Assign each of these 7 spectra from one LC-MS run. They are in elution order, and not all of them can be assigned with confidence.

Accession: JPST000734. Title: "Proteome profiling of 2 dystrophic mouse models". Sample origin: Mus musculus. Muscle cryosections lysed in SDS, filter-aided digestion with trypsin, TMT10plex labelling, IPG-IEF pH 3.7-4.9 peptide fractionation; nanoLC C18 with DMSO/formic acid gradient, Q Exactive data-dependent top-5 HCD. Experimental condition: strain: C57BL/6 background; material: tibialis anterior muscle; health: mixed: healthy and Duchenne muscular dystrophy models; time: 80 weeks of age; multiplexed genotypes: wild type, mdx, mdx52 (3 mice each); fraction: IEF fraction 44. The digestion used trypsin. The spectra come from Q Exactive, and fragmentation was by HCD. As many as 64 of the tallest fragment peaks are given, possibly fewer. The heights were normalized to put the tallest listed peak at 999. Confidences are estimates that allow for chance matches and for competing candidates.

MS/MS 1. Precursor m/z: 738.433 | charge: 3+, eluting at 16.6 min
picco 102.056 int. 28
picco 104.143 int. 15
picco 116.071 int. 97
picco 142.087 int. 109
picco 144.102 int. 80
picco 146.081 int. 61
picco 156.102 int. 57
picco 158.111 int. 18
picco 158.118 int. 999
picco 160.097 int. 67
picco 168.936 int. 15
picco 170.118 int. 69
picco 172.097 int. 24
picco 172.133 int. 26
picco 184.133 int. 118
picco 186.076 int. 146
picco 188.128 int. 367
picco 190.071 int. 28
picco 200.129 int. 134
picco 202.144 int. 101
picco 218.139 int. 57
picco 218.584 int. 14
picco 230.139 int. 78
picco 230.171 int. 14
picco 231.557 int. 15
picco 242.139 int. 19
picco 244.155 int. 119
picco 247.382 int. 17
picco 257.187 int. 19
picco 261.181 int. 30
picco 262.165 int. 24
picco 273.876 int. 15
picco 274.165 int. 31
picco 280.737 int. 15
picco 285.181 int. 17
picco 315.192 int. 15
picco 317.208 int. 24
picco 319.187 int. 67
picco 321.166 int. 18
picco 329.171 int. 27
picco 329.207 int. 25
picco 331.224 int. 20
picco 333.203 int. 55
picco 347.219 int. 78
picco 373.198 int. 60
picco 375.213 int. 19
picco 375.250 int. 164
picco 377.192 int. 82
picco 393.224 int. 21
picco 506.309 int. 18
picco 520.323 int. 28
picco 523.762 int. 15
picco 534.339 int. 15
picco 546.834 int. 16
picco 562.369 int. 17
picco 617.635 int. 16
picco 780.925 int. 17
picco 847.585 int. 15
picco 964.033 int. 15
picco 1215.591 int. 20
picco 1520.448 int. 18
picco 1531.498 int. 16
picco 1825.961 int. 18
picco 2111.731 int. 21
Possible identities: no reliable match
Observed mass: 2212.277 Da

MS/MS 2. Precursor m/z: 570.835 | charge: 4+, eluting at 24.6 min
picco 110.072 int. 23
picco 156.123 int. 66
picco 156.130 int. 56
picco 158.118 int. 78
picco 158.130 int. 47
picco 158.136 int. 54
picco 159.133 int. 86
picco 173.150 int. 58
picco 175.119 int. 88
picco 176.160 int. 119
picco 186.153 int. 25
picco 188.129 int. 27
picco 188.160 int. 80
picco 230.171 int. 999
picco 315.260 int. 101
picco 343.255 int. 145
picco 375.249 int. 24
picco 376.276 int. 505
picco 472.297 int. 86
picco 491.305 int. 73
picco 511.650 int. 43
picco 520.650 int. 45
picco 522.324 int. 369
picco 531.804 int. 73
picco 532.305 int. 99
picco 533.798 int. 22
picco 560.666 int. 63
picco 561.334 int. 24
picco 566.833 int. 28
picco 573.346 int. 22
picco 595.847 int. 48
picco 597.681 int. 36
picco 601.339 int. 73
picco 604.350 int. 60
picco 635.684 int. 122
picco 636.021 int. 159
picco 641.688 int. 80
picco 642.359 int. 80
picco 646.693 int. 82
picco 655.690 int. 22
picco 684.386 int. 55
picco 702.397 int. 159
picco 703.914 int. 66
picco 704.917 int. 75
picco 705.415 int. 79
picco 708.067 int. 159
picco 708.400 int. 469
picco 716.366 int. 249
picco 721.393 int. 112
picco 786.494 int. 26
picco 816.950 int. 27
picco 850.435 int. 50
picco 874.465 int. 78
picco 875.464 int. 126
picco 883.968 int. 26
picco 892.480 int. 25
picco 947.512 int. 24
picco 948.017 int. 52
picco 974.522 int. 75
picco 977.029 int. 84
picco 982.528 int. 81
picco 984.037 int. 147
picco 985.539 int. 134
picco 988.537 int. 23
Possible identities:
1) [+229.1629]-IEEDK[+229.1629]K[+229.1629]ETEDK[+229.1629] - near certain, 98%
PTMs: a TMT 6/10/11-plex tag on the N-terminus, a TMT 6/10/11-plex tag on K5, a TMT 6/10/11-plex tag on K6 and a TMT 6/10/11-plex tag on K11
Chemical formula: C88[13C]16H174N18[15N]4O33
Theoretical neutral mass: 2279.3032 Da
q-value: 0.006
Observed mass: 2279.311 Da
Annotation:
230.171	tag ion
376.276	y1
522.324	y7(3+)
716.366	b4
636.021	b10(3+)+i
343.255	b1
635.684	b10(3+)
721.393	y4
315.260	a1
472.297	b2
646.693	y10(3+)
601.339	b3
491.305	y2
560.666	y8(3+)
604.350	y6(2+)
850.435	y5
520.650	b7(3+)
573.346	a3

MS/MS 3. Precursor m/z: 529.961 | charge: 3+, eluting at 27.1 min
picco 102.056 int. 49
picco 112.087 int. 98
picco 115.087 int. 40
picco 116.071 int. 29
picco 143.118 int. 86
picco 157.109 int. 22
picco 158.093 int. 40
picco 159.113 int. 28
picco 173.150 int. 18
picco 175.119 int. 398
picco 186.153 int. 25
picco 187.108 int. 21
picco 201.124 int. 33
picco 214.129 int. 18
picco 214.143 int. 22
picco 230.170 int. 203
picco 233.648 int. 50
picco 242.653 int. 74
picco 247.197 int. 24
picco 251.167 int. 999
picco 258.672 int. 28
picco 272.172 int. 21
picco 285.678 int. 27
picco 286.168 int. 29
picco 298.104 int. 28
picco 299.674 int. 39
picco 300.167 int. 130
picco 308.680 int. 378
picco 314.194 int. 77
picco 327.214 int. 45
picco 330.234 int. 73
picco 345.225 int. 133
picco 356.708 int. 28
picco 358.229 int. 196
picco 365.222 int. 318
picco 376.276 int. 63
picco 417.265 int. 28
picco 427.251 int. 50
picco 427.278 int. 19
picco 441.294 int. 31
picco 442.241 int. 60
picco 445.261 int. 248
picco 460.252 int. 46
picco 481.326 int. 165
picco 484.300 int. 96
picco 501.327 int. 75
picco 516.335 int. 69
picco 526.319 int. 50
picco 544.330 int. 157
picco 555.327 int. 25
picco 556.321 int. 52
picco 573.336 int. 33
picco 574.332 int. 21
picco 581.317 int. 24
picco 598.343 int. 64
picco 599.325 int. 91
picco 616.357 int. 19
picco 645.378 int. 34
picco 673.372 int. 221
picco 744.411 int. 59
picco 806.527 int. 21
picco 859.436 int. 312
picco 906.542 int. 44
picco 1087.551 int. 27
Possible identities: no confident match
Observed mass: 1586.861 Da

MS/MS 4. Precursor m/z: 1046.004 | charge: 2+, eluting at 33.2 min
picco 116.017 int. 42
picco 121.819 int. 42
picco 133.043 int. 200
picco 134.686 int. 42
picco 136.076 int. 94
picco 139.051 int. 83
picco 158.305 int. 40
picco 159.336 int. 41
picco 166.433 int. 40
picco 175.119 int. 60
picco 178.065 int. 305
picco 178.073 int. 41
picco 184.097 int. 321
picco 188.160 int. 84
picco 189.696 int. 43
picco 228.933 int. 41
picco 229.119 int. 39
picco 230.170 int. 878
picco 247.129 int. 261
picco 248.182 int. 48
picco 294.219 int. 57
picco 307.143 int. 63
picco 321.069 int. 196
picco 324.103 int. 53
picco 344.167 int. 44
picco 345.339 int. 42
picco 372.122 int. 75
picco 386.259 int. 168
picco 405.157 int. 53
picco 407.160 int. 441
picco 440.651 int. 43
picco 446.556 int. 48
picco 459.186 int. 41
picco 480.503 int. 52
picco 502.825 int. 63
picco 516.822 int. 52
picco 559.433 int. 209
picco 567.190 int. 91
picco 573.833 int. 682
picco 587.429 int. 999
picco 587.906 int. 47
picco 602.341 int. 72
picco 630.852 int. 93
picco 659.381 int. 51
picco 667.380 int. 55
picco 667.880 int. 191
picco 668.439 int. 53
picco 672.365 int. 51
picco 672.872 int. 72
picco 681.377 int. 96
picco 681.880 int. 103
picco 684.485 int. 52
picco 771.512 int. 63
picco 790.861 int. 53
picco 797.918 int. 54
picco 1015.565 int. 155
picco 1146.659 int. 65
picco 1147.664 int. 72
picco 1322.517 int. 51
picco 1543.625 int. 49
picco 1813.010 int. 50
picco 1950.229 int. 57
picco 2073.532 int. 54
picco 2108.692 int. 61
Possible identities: unassigned
Observed mass: 2089.993 Da

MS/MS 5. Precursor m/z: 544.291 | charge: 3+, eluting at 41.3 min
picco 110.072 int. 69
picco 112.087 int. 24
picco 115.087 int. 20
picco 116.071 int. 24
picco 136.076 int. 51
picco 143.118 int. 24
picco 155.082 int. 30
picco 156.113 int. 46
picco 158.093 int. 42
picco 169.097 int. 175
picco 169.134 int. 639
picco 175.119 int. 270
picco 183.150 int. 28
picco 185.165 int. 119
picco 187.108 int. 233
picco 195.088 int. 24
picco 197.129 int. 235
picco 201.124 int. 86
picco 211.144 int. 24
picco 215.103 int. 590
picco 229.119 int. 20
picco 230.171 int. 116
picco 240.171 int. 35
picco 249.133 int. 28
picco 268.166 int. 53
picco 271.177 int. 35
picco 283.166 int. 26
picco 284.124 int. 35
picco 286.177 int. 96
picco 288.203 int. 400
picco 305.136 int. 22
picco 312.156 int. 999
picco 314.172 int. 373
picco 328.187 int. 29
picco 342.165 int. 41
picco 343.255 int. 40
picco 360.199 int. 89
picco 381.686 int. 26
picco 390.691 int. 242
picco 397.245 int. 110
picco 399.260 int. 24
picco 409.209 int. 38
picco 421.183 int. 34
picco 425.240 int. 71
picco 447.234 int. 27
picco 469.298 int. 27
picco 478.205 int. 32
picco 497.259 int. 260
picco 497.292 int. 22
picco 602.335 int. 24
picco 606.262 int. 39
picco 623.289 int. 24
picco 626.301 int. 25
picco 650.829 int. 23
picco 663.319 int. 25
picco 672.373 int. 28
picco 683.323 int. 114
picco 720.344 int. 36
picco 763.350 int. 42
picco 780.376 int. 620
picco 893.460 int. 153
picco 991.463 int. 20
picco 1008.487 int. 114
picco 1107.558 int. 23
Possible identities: no reliable match
Observed mass: 1629.851 Da

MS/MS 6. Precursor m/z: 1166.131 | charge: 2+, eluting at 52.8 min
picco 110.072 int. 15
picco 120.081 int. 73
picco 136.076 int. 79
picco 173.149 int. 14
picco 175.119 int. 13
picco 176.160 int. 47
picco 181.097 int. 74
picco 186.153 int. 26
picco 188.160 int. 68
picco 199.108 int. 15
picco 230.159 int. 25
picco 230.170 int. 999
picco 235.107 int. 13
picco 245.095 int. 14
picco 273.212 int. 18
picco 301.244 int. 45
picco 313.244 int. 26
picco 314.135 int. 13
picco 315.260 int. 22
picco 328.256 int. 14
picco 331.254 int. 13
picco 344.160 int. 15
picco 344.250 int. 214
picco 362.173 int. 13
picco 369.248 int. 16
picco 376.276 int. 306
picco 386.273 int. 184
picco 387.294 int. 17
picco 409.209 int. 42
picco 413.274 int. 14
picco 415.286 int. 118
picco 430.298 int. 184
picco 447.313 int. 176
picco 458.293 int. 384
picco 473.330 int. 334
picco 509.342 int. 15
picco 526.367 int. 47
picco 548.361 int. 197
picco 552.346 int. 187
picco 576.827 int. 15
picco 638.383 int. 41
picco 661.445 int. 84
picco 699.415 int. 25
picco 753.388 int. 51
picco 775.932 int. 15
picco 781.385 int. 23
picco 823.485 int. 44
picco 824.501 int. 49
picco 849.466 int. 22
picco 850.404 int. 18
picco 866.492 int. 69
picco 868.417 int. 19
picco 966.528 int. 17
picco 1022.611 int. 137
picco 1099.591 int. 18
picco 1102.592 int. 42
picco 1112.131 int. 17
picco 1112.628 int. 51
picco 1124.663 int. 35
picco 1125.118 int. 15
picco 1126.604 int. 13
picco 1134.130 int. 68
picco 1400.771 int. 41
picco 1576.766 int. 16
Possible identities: no peptide assigned
Observed mass: 2330.247 Da

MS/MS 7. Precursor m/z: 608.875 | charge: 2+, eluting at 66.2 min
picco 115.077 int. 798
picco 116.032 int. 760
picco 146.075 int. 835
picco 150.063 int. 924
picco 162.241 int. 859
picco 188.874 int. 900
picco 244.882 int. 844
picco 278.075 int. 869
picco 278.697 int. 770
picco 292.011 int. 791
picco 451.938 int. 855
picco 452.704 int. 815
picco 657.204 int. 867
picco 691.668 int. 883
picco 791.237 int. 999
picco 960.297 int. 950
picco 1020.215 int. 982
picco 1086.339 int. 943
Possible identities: unknown
Observed mass: 1215.735 Da